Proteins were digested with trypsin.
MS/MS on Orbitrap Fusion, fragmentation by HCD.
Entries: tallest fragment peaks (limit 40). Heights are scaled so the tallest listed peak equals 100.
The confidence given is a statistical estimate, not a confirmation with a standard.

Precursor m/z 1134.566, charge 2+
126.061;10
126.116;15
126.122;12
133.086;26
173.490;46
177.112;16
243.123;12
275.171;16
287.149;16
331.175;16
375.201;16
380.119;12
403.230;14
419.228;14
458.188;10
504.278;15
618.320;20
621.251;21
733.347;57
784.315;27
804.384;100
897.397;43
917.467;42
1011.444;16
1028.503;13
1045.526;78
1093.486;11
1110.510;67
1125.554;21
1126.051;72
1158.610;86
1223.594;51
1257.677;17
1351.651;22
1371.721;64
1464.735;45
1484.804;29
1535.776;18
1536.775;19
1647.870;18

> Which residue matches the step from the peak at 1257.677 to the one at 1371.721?
gap=114.044; residue=asparagine (N); residue mass=114.043

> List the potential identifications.
AAAEDYYLNVIQIADNTQQK
Reliability: near certain

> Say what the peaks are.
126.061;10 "?"
126.116;15 "?"
126.122;12 "?"
133.086;26 "?"
173.490;46 "?"
177.112;16 "?"
243.123;12 "?"
275.171;16 "y2"
287.149;16 "?"
331.175;16 "?"
375.201;16 "?"
380.119;12 "?"
403.230;14 "y3"
419.228;14 "?"
458.188;10 "b5"
504.278;15 "y4"
618.320;20 "y5"
621.251;21 "b6"
733.347;57 "y6"
784.315;27 "b7"
804.384;100 "y7"
897.397;43 "b8"
917.467;42 "y8"
1011.444;16 "b9"
1028.503;13 "y9-NH3"
1045.526;78 "y9"
1093.486;11 "b10-NH3"
1110.510;67 "b10"
1125.554;21 "precursor-H2O^2+"
1126.051;72 "precursor-NH3^2+"
1158.610;86 "y10"
1223.594;51 "b11"
1257.677;17 "y11"
1351.651;22 "b12"
1371.721;64 "y12"
1464.735;45 "b13"
1484.804;29 "y13"
1535.776;18 "b14"
1536.775;19 "b14 isotope"
1647.870;18 "y14"

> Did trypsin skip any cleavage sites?
No.